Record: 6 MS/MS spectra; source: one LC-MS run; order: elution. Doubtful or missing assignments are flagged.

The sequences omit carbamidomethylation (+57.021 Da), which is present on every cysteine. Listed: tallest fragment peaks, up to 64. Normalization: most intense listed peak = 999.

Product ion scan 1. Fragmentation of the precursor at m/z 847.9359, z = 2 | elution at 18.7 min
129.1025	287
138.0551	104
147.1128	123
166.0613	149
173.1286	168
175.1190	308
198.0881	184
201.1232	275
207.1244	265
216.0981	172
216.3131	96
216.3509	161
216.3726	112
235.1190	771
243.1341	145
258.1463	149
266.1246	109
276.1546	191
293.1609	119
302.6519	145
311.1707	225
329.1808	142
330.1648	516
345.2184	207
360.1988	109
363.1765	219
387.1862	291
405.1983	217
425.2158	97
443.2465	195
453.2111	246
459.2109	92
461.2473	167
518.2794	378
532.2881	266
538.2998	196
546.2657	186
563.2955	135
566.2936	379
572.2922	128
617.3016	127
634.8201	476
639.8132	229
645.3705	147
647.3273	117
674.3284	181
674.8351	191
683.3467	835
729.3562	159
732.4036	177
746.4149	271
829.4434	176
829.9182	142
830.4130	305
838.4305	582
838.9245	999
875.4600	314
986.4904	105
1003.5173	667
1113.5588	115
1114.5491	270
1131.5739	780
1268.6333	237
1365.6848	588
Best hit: QSLPHQQETIATANR at M+1
Probability correct: 99%
Theoretical neutral mass: 1692.8543 Da
Species: Echinococcus multilocularis
Order not fixed by the main ion series: Q1-S2, A13-N14
Fragment annotation: int SL-CO 173.1286 | y_1 175.1190 | b_2-H2O 198.0881 | int SL 201.1232 | int PH-CO 207.1244 | b_2 216.0981 | int PH 235.1190 | int HQ 266.1246 | b_3-H2O 311.1707 | b_3 329.1808 | y_3 360.1988 | int PHQ 363.1765 | y_4 461.2473 | y_5 532.2881 | b_5-NH3 546.2657 | b_5 563.2955 | y_10++ 566.2936 | y_11++ 634.8201 | y_6 645.3705 | b_6-NH3 674.3284 | y_12-NH3++ 674.8351 | y_12++ 683.3467 | y_7 746.4149 | p-H2O++ 838.4305 | p-NH3++ 838.9245 | y_8 875.4600 | y_9-NH3 986.4904 | y_9 1003.5173 | y_10-H2O 1113.5588 | y_10-NH3 1114.5491 | y_10 1131.5739 | y_11 1268.6333 | y_12 1365.6848

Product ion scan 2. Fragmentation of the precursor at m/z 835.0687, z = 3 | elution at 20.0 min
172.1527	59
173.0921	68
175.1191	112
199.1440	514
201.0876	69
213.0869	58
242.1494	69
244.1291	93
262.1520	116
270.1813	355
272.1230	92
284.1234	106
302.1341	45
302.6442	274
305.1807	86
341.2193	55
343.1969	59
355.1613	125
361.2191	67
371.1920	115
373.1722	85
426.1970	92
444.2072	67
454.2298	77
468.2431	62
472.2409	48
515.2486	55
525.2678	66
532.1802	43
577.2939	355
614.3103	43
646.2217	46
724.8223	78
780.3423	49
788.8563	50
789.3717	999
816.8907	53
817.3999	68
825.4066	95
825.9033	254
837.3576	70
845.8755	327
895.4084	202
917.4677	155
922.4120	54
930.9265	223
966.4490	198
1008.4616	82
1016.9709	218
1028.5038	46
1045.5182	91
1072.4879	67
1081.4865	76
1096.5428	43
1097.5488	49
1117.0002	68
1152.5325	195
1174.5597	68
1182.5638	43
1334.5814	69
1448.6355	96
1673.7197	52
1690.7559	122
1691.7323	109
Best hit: VVAAETAAVNQNCEQKPDSEVSR at M+1
Probability correct: 99%
Theoretical neutral mass: 2501.1816 Da
Species: Echinococcus multilocularis
Order not fixed by the main ion series: P17-D18, S19-E20
Fragment annotation: int TA 173.0921 | y_1 175.1191 | b_2 199.1440 | int AE 201.0876 | int PD 213.0869 | int VAA 242.1494 | int TAA 244.1291 | y_2 262.1520 | b_3 270.1813 | int AAE 272.1230 | int AET-H2O 284.1234 | int AET 302.1341 | b_4 341.2193 | int TAAV 343.1969 | y_3 361.2191 | int VAAE 371.1920 | int AAET 373.1722 | int QNCE 532.1802 | y_5 577.2939 | y_12++ 724.8223 | y_13-NH3++ 780.3423 | y_13++ 788.8563 | y_7 789.3717 | y_14-NH3++ 837.3576 | y_14++ 845.8755 | y_15++ 895.4084 | y_8 917.4677 | y_16-NH3++ 922.4120 | y_16++ 930.9265 | y_17++ 966.4490 | y_18-NH3++ 1008.4616 | y_18++ 1016.9709 | y_9-NH3 1028.5038 | y_9 1045.5182 | y_19-H2O++ 1072.4879 | y_19++ 1081.4865 | y_20++ 1117.0002 | y_21++ 1152.5325 | y_10 1174.5597 | y_11 1334.5814 | y_12 1448.6355 | y_14-NH3 1673.7197 | y_14 1690.7559

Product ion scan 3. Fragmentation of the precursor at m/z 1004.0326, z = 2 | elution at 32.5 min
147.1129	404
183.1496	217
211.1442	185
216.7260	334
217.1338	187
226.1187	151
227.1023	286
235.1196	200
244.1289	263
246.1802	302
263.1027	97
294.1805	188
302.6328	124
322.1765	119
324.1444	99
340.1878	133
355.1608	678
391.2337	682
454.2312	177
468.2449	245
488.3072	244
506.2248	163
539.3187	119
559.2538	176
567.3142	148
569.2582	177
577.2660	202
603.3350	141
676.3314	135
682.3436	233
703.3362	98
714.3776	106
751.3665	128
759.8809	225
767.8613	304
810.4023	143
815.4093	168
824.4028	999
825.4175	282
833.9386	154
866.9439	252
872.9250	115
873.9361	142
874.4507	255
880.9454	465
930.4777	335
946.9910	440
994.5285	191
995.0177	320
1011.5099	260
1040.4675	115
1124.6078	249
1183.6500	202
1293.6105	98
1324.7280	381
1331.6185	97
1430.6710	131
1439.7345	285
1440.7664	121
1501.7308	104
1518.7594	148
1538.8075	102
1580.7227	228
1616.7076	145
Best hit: LPEQVDSILHRDDEIVK at M+1
Probability correct: 99%
Theoretical neutral mass: 2005.0480 Da
Species: Echinococcus multilocularis
Order not fixed by the main ion series: S7-I8, L9-D12
Fragment annotation: y_1 147.1129 | a_2 183.1496 | b_2 211.1442 | int PE 227.1023 | y_2 246.1802 | b_3-H2O 322.1765 | b_3 340.1878 | int PEQ 355.1608 | int PEQV 454.2312 | b_4 468.2449 | y_4 488.3072 | a_5 539.3187 | b_5 567.3142 | int PEQVD 569.2582 | y_5 603.3350 | b_6 682.3436 | b_7-H2O 751.3665 | b_13++ 759.8809 | b_14++ 824.4028 | y_14++ 833.9386 | b_15++ 880.9454 | b_16++ 930.4777 | y_16++ 946.9910 | p-H2O++ 994.5285 | p-NH3++ 995.0177 | y_9 1124.6078 | y_11 1324.7280 | y_12 1439.7345 | b_13-NH3 1501.7308 | b_13 1518.7594 | y_13 1538.8075

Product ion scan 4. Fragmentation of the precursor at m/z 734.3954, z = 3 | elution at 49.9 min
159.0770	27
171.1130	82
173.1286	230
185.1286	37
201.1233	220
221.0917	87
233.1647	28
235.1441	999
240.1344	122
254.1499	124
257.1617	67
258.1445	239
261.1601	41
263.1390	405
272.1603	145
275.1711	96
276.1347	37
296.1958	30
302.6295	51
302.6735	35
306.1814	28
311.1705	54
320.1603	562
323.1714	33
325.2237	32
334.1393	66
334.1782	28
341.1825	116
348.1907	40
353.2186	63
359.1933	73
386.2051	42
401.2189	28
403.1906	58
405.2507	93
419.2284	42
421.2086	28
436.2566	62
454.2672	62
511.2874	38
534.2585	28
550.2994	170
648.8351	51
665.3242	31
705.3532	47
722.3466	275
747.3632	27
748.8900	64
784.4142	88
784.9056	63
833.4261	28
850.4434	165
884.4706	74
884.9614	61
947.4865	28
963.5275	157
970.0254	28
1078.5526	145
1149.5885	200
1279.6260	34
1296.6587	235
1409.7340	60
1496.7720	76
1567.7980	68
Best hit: VYGISIASLFADLKGDFQQK at M+1
Probability correct: 99%
Theoretical neutral mass: 2199.1576 Da
Species: Echinococcus multilocularis
Order not fixed by the main ion series: V1-Y2, S5-I6, F17-Q18, Q19-K20
Fragment annotation: int AS 159.0770 | int GI 171.1130 | int IS-CO 173.1286 | int IA 185.1286 | int IS 201.1233 | int YG 221.0917 | int LF-CO 233.1647 | a_2 235.1441 | int SIA-H2O 254.1499 | y_2-H2O 257.1617 | y_2-NH3 258.1445 | int LF 261.1601 | b_2 263.1390 | int SIA 272.1603 | y_2 275.1711 | int FQ 276.1347 | b_3 320.1603 | int FAD 334.1393 | int YGI 334.1782 | int SLF 348.1907 | int SIAS 359.1933 | y_3-NH3 386.2051 | int ASLF 419.2284 | int YGIS 421.2086 | y_4 550.2994 | y_11++ 648.8351 | y_5 665.3242 | y_6 722.3466 | y_13++ 748.8900 | y_14++ 784.4142 | y_7 850.4434 | y_16++ 884.4706 | y_8 963.5275 | y_9 1078.5526 | y_10 1149.5885 | y_11-NH3 1279.6260 | y_11 1296.6587 | y_12 1409.7340 | y_13 1496.7720 | y_14 1567.7980

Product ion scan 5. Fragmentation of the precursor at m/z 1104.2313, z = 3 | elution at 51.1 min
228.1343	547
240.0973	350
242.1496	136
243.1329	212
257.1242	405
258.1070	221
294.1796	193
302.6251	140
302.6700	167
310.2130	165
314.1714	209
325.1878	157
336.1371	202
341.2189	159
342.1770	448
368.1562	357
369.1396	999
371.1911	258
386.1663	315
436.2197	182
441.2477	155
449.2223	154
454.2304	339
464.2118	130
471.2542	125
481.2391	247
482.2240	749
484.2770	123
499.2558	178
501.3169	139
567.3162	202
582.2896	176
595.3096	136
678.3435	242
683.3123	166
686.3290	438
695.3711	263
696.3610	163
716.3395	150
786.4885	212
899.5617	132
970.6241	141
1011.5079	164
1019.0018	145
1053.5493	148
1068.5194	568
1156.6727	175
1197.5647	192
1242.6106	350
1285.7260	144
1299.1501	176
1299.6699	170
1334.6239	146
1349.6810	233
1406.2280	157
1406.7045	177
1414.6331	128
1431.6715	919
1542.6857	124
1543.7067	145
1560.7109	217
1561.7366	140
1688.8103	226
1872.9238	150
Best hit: QGAELLTIGFMIYALKEPHEGPLDMNFFK at M+1
Probability correct: 99%
Theoretical neutral mass: 3308.6614 Da
Species: Echinococcus multilocularis
Order not fixed by the main ion series: Q1-A3, G9-Y13, A14-L15, P22-D24, M25-N26, F28-K29
Fragment annotation: b_3-NH3 240.0973 | int EL 243.1329 | b_3 257.1242 | int GAE 258.1070 | y_2 294.1796 | int AEL 314.1714 | int GFM 336.1371 | b_4-H2O 368.1562 | b_4-NH3 369.1396 | int GAEL 371.1911 | b_4 386.1663 | y_3 441.2477 | int IGFM 449.2223 | a_5 471.2542 | b_5-H2O 481.2391 | b_5-NH3 482.2240 | b_5 499.2558 | b_6-NH3 595.3096 | y_5 686.3290 | b_7-H2O 695.3711 | b_7-NH3 696.3610 | y_12++ 716.3395 | y_8 1011.5079 | y_9 1068.5194 | y_10 1197.5647 | y_21++ 1242.6106 | y_22++ 1299.1501 | y_11 1334.6239 | y_23++ 1349.6810 | y_24++ 1406.2280 | y_12-NH3 1414.6331 | y_12 1431.6715 | y_13-H2O 1542.6857 | y_13-NH3 1543.7067 | y_13 1560.7109 | y_14 1688.8103 | y_16 1872.9238

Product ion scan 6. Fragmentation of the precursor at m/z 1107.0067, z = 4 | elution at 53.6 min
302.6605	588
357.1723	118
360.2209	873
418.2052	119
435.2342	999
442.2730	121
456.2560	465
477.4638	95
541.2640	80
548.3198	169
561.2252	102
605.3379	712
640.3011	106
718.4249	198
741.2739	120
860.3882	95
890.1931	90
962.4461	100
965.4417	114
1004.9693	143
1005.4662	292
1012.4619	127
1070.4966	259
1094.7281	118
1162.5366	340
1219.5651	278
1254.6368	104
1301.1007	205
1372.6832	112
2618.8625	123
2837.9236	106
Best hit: VEQFCITSPYDNASWEMFDEMISTAESFFEILGIPYR at M+2
Probability correct: 60%
Fragment annotation: b_3 357.1723 | y_3-NH3 418.2052 | y_3 435.2342 | y_4 548.3198 | y_5 605.3379 | y_6 718.4249 | b_7-H2O 860.3882 | b_8 965.4417

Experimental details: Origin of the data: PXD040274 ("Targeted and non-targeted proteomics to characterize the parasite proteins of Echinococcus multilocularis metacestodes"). The sample was taken from Echinococcus multilocularis. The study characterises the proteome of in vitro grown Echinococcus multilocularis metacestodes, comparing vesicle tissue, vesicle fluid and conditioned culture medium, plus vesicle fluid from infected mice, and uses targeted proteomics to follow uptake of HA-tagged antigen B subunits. Digestion enzyme: trypsin. Dissociation method: HCD.